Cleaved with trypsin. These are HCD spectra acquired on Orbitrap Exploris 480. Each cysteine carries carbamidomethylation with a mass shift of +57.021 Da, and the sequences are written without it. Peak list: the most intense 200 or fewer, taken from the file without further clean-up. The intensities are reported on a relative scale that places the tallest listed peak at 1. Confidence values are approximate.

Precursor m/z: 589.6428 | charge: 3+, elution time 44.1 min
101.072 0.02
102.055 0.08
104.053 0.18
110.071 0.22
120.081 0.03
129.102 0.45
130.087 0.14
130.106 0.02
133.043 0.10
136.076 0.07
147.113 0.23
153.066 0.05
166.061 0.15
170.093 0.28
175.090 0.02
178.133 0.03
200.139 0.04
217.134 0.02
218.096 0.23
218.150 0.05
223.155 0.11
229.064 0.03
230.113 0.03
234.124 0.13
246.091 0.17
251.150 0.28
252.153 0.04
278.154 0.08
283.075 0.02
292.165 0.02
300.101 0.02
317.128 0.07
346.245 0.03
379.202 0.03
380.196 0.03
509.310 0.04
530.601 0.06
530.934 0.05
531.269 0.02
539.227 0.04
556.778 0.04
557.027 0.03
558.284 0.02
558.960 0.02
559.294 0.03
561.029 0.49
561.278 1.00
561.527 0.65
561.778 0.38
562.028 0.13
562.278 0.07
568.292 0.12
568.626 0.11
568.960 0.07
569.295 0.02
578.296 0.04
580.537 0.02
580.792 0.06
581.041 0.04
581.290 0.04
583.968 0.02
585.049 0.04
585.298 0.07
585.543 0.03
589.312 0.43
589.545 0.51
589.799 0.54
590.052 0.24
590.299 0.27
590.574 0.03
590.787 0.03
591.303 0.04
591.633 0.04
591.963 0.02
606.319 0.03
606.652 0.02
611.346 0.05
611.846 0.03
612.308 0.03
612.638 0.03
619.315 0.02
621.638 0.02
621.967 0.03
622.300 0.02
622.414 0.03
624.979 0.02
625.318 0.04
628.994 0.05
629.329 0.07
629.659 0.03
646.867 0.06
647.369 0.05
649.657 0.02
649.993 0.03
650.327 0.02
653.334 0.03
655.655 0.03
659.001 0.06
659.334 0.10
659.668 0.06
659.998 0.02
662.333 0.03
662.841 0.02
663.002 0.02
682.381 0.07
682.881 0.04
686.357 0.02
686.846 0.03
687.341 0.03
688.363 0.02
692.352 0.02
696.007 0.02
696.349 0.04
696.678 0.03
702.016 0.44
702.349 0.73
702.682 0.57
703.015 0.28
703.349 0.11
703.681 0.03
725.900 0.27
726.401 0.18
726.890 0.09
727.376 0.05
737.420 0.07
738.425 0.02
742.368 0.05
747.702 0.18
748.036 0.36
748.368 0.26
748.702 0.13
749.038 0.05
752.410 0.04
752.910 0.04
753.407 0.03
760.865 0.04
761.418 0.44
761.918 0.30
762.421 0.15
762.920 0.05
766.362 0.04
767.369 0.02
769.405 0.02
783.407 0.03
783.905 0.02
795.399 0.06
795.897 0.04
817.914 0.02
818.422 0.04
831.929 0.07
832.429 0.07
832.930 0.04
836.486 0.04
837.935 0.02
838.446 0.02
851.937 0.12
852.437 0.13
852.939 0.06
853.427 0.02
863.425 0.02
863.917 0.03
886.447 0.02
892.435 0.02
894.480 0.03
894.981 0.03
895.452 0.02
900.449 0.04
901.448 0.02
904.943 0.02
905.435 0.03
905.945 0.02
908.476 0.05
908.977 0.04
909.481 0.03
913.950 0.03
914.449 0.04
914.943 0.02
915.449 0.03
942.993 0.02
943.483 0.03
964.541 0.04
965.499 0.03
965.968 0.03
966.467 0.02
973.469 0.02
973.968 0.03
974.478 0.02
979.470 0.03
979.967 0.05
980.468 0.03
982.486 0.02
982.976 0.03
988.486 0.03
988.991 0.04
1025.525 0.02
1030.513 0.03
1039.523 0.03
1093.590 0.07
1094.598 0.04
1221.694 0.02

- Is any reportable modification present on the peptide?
  Modifications to report: none.

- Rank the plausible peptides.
  NMASAAKEQVDIYKAK
Chance of being right: 0.99

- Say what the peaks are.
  {"147.113": "y1", "218.150": "y2", "346.245": "y3", "509.310": "y4", "737.420": "y6", "836.486": "y7", "964.541": "y8", "1093.590": "y9", "1221.694": "y10", "611.346": "y10++", "646.867": "y11++", "682.381": "y12++", "725.900": "y13++", "761.418": "y14++", "246.091": "b2", "317.128": "b3", "129.102": "y1-H2O", "130.087": "y1-NH3", "200.139": "y2-H2O", "752.410": "y14-H2O++", "818.422": "y15-NH3++", "229.064": "b2-NH3", "300.101": "b3-NH3", "218.096": "a2", "583.968": "precursor-NH3+++", "230.113": "int ASA", "101.072": "imm. Q", "102.055": "imm. E", "104.053": "imm. M", "136.076": "imm. Y", "130.106": "y1-H2O 13C", "611.846": "y10++ 13C", "647.369": "y11++ 13C", "682.881": "y12++ 13C", "726.401": "y13++ 13C", "738.425": "y6 13C", "752.910": "y14-H2O++ 13C", "753.407": "y14-H2O++ 13C2", "761.918": "y14++ 13C", "762.421": "y14++ 13C2", "762.920": "y14++ 13C3", "1094.598": "y9 13C"}